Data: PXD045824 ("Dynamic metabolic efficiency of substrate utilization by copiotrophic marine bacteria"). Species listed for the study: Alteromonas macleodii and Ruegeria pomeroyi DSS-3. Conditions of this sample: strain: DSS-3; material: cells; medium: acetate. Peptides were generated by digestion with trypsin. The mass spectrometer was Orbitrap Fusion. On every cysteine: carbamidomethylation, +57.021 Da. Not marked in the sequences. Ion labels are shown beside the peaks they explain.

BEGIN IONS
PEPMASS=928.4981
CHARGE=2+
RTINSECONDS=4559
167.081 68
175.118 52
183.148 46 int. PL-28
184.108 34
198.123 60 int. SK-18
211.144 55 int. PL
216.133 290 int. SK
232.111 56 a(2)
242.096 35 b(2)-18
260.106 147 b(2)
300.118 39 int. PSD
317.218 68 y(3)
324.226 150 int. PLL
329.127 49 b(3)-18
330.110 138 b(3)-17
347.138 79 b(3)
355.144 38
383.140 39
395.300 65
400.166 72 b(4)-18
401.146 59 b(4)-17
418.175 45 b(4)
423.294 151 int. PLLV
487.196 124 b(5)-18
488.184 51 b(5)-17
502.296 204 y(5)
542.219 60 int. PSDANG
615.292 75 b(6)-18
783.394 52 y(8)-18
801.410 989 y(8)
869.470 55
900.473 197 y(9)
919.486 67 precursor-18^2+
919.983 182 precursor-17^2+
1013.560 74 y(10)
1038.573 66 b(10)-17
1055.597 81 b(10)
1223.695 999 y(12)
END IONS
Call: QMSASKPLLVPSDANGLK (firm)
Modified residues: none | Mass error: -3.1 ppm | Share of listed intensity explained: 93% | Protein match: TRAP transporter solute receptor, DctP family (SPO2628, Q5LQ68) | Taxon: Ruegeria pomeroyi | Measured neutral mass: 1854.982 Da | Order taken from the database: Q1-M2, S5-K6, P7-L8, P11-D13, A14-N15, G16-K18